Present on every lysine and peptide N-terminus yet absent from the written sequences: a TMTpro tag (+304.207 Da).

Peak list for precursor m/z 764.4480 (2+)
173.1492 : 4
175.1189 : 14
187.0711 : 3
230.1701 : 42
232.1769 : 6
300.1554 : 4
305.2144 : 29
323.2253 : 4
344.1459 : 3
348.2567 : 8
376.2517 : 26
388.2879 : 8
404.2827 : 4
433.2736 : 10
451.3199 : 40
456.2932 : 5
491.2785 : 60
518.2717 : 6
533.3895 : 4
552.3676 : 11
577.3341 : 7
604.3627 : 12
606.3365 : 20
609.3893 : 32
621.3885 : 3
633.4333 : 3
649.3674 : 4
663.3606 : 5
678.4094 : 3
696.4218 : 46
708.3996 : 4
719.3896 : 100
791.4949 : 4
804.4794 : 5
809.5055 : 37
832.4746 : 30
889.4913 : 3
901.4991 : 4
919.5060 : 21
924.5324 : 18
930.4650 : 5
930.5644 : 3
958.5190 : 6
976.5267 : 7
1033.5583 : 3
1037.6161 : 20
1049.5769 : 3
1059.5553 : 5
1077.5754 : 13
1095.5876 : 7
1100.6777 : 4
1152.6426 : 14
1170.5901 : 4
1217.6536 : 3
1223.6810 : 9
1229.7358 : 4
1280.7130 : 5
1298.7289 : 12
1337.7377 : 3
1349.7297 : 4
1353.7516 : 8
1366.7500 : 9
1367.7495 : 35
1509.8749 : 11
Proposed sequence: ADLDISGTK
ID confidence: high
Modified residues: only the fixed ones
Chemical formula: C54[13C]14H116N12[15N]4O22
Theoretical neutral mass: 1526.8801 Da
Precursor error: +0.9 ppm
Share of listed intensity explained: 66%
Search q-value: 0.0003
Species: Mus musculus
Precursor neutral mass: 1526.881 Da
Order not shown by the fragments: none
Peak labels:
y1 451.3199
y2 552.3676
y3 609.3893
y4 696.4218
y5 809.5055
y6 924.5324
y7 1037.6161
y8 1152.6426
b1 376.2517
b2 491.2785
b3 604.3627
b4 719.3896
b5 832.4746
b6 919.5060
b7 976.5267
b8 1077.5754
y4-H2O 678.4094
y5-H2O 791.4949
b6-H2O 901.4991
b7-H2O 958.5190
b8-H2O 1059.5553
a1 348.2567
a5 804.4794
a8 1049.5769
internal-DLD 344.1459
intact tag 305.2144

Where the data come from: Sampled organism(s): Mus musculus. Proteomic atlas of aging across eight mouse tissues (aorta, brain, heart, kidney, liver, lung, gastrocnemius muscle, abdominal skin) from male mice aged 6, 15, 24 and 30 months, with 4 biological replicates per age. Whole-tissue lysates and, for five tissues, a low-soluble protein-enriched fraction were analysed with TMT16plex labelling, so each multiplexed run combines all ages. Conditions of this sample: strain: C57BL/6J; genotype: wild type; mixed in run: ages 6, 15, 24 and 30 months. Digestion protease: trypsin. Tandem mass spectra were obtained on Orbitrap Fusion Lumos.